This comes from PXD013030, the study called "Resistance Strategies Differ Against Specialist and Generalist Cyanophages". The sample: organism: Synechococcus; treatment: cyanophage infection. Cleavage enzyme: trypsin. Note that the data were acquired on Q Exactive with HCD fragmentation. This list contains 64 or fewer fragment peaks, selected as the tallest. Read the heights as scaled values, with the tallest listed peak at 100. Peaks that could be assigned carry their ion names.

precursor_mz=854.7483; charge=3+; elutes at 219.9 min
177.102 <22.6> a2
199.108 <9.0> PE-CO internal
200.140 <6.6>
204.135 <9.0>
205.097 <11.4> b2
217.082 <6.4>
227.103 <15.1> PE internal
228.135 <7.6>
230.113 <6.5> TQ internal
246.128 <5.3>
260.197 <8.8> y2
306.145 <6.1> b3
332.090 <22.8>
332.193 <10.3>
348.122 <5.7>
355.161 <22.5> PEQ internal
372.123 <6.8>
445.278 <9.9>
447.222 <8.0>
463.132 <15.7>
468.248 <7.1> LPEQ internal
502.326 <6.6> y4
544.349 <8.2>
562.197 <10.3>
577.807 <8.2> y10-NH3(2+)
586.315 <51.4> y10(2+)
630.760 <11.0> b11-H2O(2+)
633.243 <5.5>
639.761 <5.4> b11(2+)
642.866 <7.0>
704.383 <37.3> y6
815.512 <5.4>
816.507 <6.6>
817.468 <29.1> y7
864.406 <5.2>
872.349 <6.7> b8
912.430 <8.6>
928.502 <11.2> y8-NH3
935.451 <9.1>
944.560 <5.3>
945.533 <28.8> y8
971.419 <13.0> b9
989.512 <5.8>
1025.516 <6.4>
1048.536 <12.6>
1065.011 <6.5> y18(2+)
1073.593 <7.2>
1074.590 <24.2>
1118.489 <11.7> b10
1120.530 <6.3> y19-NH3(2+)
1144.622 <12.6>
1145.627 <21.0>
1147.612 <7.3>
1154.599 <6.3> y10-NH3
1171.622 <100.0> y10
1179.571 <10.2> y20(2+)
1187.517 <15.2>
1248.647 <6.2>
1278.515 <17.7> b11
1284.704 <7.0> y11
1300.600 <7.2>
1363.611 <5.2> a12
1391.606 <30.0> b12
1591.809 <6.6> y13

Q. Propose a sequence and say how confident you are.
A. GFTQDDAHVFC[+57.0215]LPEQISDEILK
Posterior probability: 99%